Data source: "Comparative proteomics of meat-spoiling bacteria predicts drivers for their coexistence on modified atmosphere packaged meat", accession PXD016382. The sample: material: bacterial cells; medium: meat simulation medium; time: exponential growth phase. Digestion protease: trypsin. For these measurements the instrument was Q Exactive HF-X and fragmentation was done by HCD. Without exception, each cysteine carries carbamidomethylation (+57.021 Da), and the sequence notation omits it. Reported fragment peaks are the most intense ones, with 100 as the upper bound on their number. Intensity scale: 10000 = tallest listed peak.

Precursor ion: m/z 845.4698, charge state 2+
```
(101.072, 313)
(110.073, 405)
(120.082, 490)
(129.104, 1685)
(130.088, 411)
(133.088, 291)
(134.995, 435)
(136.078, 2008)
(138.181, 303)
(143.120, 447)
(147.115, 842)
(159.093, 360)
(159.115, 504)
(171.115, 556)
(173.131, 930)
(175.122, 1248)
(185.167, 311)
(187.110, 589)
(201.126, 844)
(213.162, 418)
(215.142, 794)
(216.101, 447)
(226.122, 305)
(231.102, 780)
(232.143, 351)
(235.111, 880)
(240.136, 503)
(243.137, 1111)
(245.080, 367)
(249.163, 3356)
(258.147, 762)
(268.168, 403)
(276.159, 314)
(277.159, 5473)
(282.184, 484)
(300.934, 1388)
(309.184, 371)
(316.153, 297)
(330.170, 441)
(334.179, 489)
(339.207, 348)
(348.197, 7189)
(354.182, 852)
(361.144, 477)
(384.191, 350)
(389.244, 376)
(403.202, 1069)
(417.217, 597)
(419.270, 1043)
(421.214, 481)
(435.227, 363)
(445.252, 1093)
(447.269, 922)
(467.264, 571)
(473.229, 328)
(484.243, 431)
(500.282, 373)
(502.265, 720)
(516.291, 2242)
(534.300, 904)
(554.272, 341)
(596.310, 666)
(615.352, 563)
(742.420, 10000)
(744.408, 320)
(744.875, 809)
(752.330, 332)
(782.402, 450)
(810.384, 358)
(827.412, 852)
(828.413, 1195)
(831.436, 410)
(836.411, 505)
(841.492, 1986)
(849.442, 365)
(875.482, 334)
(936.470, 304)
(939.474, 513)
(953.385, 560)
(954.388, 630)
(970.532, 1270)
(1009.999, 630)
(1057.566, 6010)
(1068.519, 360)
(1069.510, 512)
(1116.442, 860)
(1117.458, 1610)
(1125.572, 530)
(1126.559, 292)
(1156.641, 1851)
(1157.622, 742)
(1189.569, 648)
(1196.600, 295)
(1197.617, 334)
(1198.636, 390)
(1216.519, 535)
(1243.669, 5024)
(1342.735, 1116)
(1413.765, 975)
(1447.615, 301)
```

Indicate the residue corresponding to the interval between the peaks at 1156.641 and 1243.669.
The gap is 87.028, which matches serine (S), residue mass 87.032.

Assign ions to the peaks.
147.115 y1+, 276.159 y2+, 389.244 y3+, 742.420 y6+, 841.492 y7+, 970.532 y8+, 1057.566 y9+, 1156.641 y10+, 1243.669 y11+, 1342.735 y12+, 1413.765 y13+, 277.159 b2+, 348.197 b3+, 447.269 b4+, 534.300 b5+, 849.442 b8+, 129.104 y1-H2O+, 130.088 y1-NH3+, 258.147 y2-H2O+, 500.282 y4-NH3+, 516.291 b5-H2O+, 615.352 b6-H2O+, 831.436 b8-H2O+, 249.163 a2+, 419.270 a4+, 143.120 AV-CO internal, 159.115 VS-CO internal, 171.115 AV internal, 187.110 VS internal, 215.142 LE-CO internal, 226.122 PQ internal, 235.111 YA internal, 243.137 LE internal, 316.153 VSE internal, 334.179 YAV internal, 354.182 PQQ internal, 421.214 YAVS internal, 596.310 PQQLE internal, 101.072 immonium Q, 136.078 immonium Y

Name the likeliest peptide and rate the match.
IYAVSVSEVPQQLEK
Chance of being right: 0.99